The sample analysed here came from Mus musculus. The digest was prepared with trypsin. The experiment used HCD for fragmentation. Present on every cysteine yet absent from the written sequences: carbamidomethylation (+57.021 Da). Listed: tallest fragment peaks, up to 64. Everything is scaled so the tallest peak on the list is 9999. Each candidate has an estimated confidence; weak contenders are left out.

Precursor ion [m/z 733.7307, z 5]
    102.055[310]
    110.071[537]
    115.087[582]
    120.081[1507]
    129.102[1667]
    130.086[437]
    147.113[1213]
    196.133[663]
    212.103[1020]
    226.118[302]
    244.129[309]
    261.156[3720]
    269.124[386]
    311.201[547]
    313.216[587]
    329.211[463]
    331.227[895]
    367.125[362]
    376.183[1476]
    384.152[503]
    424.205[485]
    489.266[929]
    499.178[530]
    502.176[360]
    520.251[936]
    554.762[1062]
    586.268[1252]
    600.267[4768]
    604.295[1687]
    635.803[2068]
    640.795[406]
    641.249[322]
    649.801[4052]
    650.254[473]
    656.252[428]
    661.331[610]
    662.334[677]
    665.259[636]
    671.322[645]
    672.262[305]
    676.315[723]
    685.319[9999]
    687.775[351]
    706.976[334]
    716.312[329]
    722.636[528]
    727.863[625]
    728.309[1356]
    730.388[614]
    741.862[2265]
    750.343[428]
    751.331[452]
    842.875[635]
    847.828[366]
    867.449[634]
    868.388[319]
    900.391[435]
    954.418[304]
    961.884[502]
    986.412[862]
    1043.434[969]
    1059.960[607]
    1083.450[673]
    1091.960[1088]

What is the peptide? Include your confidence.
- ERFPSLHGDCVALPNGDDGECRGNLFM[Oxidation]DIN[Deamidated]NK (strong)
- ERFPSLHGDCVALPNGDDGECRGNLFM[Oxidation]DINN[Deamidated]K (very weak)
The doubt is over which residue is modified.

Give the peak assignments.
* 147.11 = y1
* 261.16 = y2
* 376.18 = y3
* 489.27 = y4
* 604.30 = y5
* 751.33 = y6
* 842.88 = y14++
* 900.39 = y15++
* 986.41 = y17++
* 1043.43 = y18++
* 1091.96 = y19++
* 728.31 = y19+++
* 730.39 = b6
* 867.45 = b7
* 520.25 = b9++
* 600.27 = b10++
* 649.80 = b11++
* 685.32 = b12++
* 741.86 = b13++
* 129.10 = y1-H2O
* 130.09 = y1-NH3
* 244.13 = y2-NH3
* 868.39 = y15-CH4SO++
* 954.42 = y17-CH4SO++
* 1059.96 = y19-CH4SO++
* 1083.45 = y19-NH3++
* 269.12 = b2-NH3
* 640.80 = b11-H2O++
* 676.32 = b12-H2O++
* 102.06 = a1
* 212.10 = internal PN
* 384.15 = internal PNGD
* 499.18 = internal PNGDD
* 110.07 = immonium H
* 120.08 = immonium F

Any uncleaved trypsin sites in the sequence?
The count is 2, after R2 and R22.

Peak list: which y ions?
y1, y2, y3, y4, y5, y6, y14, y15, y17, y18 and y19.

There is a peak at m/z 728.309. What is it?
m/z 728.309 is labelled y19+++, which refers to the last 19 residues (PNGDDGECRGNLFMDINNK), charge 3+.